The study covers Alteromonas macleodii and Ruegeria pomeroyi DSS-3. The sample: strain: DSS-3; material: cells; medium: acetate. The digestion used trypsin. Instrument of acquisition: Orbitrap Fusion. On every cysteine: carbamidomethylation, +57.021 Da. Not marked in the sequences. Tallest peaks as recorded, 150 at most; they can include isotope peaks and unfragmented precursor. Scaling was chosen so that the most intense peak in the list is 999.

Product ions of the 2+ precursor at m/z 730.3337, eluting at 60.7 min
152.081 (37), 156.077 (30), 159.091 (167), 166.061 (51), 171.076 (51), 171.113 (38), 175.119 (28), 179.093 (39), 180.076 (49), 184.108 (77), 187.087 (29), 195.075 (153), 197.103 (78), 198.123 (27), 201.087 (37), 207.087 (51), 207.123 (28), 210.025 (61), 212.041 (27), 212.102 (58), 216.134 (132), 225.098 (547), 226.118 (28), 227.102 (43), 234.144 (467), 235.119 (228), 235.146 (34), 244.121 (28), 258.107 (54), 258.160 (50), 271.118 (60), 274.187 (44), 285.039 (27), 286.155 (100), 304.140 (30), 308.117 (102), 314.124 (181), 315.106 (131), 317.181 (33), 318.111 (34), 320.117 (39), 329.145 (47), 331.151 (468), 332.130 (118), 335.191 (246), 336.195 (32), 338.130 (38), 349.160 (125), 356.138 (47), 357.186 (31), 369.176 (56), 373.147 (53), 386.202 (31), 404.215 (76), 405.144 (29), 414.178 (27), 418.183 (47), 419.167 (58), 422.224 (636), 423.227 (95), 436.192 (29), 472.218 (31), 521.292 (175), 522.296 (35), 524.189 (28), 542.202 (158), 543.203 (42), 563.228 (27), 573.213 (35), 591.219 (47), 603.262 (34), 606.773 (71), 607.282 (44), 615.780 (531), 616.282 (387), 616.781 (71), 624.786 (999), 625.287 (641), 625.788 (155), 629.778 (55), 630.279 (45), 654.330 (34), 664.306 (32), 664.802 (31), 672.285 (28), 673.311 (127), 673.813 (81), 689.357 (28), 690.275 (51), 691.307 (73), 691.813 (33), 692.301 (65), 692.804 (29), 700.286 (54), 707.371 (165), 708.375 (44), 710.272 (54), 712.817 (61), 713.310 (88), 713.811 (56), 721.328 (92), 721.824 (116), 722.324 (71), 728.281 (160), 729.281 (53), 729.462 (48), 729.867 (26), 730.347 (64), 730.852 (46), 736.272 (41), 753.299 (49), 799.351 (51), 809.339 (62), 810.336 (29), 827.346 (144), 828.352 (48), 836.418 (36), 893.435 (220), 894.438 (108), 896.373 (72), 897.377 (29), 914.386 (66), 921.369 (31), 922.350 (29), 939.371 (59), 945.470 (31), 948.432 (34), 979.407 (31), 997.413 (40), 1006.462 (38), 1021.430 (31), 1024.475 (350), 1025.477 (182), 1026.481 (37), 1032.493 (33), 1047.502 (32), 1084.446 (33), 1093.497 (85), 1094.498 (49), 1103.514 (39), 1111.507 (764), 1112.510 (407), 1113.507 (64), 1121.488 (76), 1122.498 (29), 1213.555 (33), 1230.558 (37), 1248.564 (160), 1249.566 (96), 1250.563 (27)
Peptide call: NPHSMGEWVSTSK - very strong
Elemental formula: C62H94N18O21S; Calculated monoisotopic mass: 1458.6562 Da; Intensity explained: 73%; Cleavages seen: 11 of 12; Protein match: Isocitrate dehydrogenase [NADP] (icd, Q5LKR6); Position in protein: 161-173; Protein's organism: Ruegeria pomeroyi; Precursor neutral mass: 1458.653 Da; Residues whose order the peaks leave open: S12-K13
Ion assignments:
159.09	immonium W
184.11	a2
195.08	b2-17
197.10	int(HS-28)
207.09	int(HS-18)
207.12	int(PH-28)
212.10	b2
216.13	y2-18
225.10	int(HS)
234.14	y2
235.12	int(PH)
235.15	y2 iso1
258.16	int(WV-28)
286.16	int(WV)
317.18	y3-18
318.11	int(MGE)
331.15	b3-18
335.19	y3
336.20	y3 iso1
338.13	int(HSM-18)
349.16	b3
356.14	int(HSM)
373.15	int(GEW)
404.22	y4-18
405.14	int(SMGE)
418.18	b4-18
419.17	b4-17
422.22	y4
423.23	y4 iso1
436.19	b4
472.22	int(GEWV)
521.29	y5
522.30	y5 iso1
615.78	y11-18(2+)
616.28	y11-18(2+) iso1
616.78	y11-18(2+) iso2
624.79	y11(2+)
625.29	y11(2+) iso1
625.79	y11(2+) iso2
664.31	y12-18(2+)
664.80	y12-18(2+) iso1
673.31	y12(2+)
673.81	y12(2+) iso1
689.36	y6-18
707.37	y6
708.38	y6 iso1
721.33	p-18(2+)
721.82	p-17(2+)
722.32	p-17(2+) iso1
736.27	b7-17
753.30	b7
836.42	y7
893.44	y8
894.44	y8 iso1
921.37	b8-18
922.35	b8-17
939.37	b8
1006.46	y9-18
1024.48	y9
1025.48	y9 iso1
1026.48	y9 iso2
1093.50	y10-18
1094.50	y10-18 iso1
1111.51	y10
1112.51	y10 iso1
1113.51	y10 iso2
1230.56	y11-18
1248.56	y11
1249.57	y11 iso1
1250.56	y11 iso2